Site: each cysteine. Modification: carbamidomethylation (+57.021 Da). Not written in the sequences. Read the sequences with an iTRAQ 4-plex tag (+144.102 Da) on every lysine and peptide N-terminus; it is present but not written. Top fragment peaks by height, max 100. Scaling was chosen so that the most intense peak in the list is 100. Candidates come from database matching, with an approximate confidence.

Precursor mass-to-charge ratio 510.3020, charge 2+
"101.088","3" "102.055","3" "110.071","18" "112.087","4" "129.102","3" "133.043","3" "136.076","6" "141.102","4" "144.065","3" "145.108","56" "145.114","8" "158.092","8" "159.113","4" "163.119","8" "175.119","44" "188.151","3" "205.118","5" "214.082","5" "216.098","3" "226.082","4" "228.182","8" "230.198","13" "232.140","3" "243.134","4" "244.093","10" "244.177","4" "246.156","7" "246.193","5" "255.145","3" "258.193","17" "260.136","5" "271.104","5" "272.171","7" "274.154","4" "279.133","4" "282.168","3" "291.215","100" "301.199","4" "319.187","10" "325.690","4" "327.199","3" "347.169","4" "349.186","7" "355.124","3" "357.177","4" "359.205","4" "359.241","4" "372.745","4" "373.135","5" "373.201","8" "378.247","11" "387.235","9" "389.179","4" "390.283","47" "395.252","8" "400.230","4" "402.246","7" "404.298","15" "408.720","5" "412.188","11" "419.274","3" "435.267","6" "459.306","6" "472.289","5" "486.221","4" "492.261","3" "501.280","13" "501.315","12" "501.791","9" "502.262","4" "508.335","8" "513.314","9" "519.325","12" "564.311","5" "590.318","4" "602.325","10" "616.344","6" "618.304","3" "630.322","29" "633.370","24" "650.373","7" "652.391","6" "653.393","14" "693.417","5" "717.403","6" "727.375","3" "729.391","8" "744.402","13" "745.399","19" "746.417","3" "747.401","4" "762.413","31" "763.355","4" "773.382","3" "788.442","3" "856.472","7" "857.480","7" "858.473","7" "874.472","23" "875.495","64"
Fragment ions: y1 at 291.215 | intact tag at 145.108 | y6 at 762.413 | y5 at 633.370 | b1 at 258.193 | b4 at 501.280 | a1 at 230.198 | y6-H2O at 744.402 | y3 at 519.325 | y3-H2O at 501.315 | int. EGG at 244.093 | b2 at 387.235 | parent-NH3^2 at 501.791 | b6 at 729.391 | y5-NH3 at 616.344 | int. EGGL at 357.177 | int. EGG-H2O at 226.082 | a2 at 359.241 | immonium E at 102.055
Top hit: LEGGLDK [weak, 60%]

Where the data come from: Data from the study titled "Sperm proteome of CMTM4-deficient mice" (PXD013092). Sampled organism(s): Mus musculus. The peptides result from digestion with trypsin. Mass spectrometer: Q Exactive.